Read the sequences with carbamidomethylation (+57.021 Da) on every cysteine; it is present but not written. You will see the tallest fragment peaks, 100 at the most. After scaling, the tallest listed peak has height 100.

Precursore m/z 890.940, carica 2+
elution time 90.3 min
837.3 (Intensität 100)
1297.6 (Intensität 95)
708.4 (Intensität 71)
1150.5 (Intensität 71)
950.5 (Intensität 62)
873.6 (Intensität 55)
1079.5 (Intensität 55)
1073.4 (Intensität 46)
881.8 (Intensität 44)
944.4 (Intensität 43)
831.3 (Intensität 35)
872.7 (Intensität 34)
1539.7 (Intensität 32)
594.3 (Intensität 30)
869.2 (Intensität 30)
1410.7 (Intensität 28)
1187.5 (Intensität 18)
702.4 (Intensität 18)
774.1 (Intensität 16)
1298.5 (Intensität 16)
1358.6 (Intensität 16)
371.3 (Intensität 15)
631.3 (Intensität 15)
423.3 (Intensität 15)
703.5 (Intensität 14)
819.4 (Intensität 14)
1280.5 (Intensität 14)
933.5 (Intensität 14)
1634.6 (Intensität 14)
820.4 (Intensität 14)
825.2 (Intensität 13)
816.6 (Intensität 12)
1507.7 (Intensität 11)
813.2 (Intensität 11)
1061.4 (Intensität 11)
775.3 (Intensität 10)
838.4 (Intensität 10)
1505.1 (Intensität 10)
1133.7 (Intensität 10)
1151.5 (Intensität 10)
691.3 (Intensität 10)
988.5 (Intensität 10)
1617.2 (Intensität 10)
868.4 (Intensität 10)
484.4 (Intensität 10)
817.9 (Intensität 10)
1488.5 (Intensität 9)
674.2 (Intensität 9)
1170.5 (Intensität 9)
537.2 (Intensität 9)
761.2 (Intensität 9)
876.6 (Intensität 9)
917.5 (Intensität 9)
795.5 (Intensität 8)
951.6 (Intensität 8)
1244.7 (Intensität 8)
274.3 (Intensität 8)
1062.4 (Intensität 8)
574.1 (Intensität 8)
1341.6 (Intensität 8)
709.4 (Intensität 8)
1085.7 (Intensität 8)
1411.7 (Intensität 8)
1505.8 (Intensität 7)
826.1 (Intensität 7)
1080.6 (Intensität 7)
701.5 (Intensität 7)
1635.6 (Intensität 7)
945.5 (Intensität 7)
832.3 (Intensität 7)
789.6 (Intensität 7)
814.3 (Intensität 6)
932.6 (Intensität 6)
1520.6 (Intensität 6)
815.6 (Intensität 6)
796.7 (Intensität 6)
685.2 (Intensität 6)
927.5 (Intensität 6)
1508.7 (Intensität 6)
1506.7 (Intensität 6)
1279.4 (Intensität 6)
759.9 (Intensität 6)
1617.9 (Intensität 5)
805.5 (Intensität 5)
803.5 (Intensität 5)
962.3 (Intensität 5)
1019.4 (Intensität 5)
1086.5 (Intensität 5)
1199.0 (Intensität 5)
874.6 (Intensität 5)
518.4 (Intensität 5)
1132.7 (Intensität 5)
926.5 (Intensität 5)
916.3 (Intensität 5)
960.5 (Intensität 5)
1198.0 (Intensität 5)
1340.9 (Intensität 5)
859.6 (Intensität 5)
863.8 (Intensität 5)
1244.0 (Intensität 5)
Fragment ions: y3 +FEK = 423.3 | y4 +N = 537.2 | y5 +G = 594.3 | y6 +N = 708.4 | y7 +E = 837.3 | y8 +I = 950.5 | y9 +E = 1079.5 | y10 +A = 1150.5 | y11 +F = 1297.6 | y12 +I = 1410.7 | y13 +E = 1539.7 | b3 +LQE = 371.3 | b5 +IF = 631.3 | b6 +A = 702.4 | b7 +E = 831.3 | b8 +I = 944.4 | b9 +E = 1073.4 | b10 +N = 1187.5 | b11 +G = 1244.7 | b12 +N = 1358.6 | b13 +F = 1505.8 | b14 +E = 1634.6 | y6-NH3 = 691.3 | y7-H2O = 819.4 | y8-H2O = 932.6 | y8-NH3 = 933.5 | y9-H2O = 1061.4 | y11-NH3 = 1280.5 | b8-H2O = 926.5 | b8-NH3 = 927.5 | b10-NH3 = 1170.5 | b12-NH3 = 1341.6 | p-H2O(2+) = 881.8 | y6 13C = 709.4 | b7 13C = 832.3 | y7 13C = 838.4 | b8 13C = 945.5 | y8 13C = 951.6 | y9 13C = 1080.6 | y10 13C = 1151.5 | y11 13C = 1298.5 | y12 13C = 1411.7 | b13 13C = 1506.7 | b14 13C = 1635.6
First choice: LQEIFAEIENGNFEK, almost certain
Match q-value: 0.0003 | From protein: Uncharacterized protein YOL098C (YOL098C, Q12496) | Location: 723-737 | Taxon: Saccharomyces cerevisiae | Neutral mass: 1779.865 Da | Stretches of unproven order: L1-Q2

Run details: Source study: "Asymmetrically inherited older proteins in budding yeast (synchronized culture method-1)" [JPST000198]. Material from Saccharomyces cerevisiae was analysed. Conditions of this sample: material: daughter cells; treatment: alpha-factor synchronization; time: one cell cycle after G1 release; fraction: fraction 3. Protein digestion was performed with trypsin. Note that the instrument was LTQ Orbitrap. Expect fragment mass errors of up to 0.5 m/z.